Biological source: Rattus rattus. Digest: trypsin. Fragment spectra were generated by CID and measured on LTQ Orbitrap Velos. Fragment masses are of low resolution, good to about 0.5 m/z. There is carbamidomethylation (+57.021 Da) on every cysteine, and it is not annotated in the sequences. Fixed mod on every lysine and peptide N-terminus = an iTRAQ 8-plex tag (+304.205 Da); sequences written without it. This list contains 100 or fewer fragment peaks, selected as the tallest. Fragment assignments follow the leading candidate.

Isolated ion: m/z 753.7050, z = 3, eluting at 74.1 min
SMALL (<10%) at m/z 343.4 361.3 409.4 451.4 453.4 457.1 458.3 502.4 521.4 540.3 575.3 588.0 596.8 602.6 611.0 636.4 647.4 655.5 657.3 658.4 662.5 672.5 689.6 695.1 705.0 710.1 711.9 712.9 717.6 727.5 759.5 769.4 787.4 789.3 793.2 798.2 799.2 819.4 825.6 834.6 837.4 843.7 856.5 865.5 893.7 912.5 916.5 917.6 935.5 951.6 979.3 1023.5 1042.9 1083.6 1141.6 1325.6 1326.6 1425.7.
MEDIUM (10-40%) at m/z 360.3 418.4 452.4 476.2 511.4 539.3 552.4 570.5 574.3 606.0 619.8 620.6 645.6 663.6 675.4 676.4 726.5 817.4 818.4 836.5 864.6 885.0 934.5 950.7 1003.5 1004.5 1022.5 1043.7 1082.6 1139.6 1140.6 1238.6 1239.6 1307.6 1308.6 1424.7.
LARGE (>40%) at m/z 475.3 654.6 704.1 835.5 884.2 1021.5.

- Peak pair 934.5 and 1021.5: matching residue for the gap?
  Measured gap 87.0 versus residue mass 87.0: a match to serine (S).

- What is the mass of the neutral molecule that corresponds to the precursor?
  Neutral mass: 2258.093 Da; formula: (m/z − 1.00728) × 3.

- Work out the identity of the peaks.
  360.3 y3 +GQR; 475.3 y4 +D; 574.3 y5 +V; 675.4 y6 +T; 835.5 y7 +C; 418.4 y7^2; 934.5 y8 +V; 1021.5 y9 +S; 452.4 b1 +F; 539.3 b2 +S; 636.4 b3 +P; 864.6 b5 +DL; 1082.6 b6 +W(+31.99); 1139.6 b7 +G; 570.5 b7^2; 1238.6 b8 +V; 619.8 b8^2; 1325.6 b9 +S; 663.6 b9^2; 1424.7 b10 +V; 950.7 b14^2; 657.3 y6-H2O; 817.4 y7-H2O; 818.4 y7-NH3; 1003.5 y9-H2O; 521.4 b2-H2O; 654.6 b9-H2O^2; 704.1 b10-H2O^2; 884.2 b13-H2O^2; 511.4 a2 or y9^2; 361.3 y3 iso1; 453.4 b1 iso1; 476.2 y4 iso1; 540.3 b2 iso1; 575.3 y5 iso1; 676.4 y6 iso1; 819.4 y7-NH3 iso1; 836.5 y7 iso1; 865.5 b5 iso1; 935.5 y8 iso1; 1022.5 y9 iso1; 1083.6 b6 iso1; 1140.6 b7 iso1; 1239.6 b8 iso1; 1326.6 b9 iso1; 1425.7 b10 iso1

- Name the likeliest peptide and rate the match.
  * FSPDLW(+31.99)GVSVCTVDGQR (confidence 90%)

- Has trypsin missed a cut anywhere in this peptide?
  The peptide contains none.